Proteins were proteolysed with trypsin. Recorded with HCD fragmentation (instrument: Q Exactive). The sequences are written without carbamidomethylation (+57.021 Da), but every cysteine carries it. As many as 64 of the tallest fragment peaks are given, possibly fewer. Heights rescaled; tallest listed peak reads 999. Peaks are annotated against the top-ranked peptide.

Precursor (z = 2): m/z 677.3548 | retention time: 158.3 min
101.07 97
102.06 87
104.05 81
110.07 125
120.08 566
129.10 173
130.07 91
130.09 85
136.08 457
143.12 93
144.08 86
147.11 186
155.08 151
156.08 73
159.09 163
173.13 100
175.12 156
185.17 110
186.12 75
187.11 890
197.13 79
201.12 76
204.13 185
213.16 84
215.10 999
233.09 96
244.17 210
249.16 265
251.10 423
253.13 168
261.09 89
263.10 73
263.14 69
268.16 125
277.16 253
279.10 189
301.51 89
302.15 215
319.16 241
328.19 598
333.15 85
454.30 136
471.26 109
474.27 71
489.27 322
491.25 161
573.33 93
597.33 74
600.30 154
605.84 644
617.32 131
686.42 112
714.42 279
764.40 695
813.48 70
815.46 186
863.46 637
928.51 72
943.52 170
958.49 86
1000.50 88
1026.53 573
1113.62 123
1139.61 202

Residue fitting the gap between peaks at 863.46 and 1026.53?
A difference of 163.07 is observed; it matches tyrosine (Y), residue mass 163.06.

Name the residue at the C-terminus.
K, lysine.

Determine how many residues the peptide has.
12 residues.

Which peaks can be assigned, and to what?
147.11  y1
204.13  y2
319.16  y3
489.27  y5
617.32  y6
764.40  y7
863.46  y8
1026.53  y9
1139.61  y10
215.10  b2
328.19  b3
491.25  b4
129.10  y1-H2O
130.09  y1-NH3
186.12  y2-H2O
471.26  y5-H2O
600.30  y6-NH3
187.11  a2
185.17  internal-VL-CO
213.16  internal-VL
249.16  internal-LY-CO
263.14  internal-YV
277.16  internal-LY
333.15  internal-FQG
101.07  immonium Q
120.08  immonium F
136.08  immonium Y

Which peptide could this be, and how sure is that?
DVLYVFQGIDGK
P(correct): 0.99